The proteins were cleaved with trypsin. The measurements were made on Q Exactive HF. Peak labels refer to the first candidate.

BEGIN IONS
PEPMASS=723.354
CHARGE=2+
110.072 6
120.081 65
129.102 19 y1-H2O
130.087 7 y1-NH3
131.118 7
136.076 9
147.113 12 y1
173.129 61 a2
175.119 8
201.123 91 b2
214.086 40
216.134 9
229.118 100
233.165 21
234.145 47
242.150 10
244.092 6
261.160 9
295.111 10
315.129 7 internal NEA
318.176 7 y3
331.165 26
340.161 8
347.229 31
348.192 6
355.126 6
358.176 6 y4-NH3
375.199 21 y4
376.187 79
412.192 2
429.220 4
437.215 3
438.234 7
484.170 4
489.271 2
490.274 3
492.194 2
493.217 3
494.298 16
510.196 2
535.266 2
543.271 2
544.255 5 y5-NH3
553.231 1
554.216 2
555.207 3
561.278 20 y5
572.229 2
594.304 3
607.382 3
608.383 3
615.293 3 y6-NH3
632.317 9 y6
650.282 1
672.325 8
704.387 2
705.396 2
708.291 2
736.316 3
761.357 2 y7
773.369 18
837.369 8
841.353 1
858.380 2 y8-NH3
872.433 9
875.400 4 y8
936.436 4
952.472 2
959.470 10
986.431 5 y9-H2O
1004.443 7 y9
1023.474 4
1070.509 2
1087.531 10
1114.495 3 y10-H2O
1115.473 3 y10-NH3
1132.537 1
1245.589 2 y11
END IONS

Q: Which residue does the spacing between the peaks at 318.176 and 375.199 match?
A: It works out to 57.023, which fits glycine (G) (residue mass 57.021).

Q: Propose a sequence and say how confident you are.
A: TVLQENEAWGNGK, 99%

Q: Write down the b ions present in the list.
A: b2.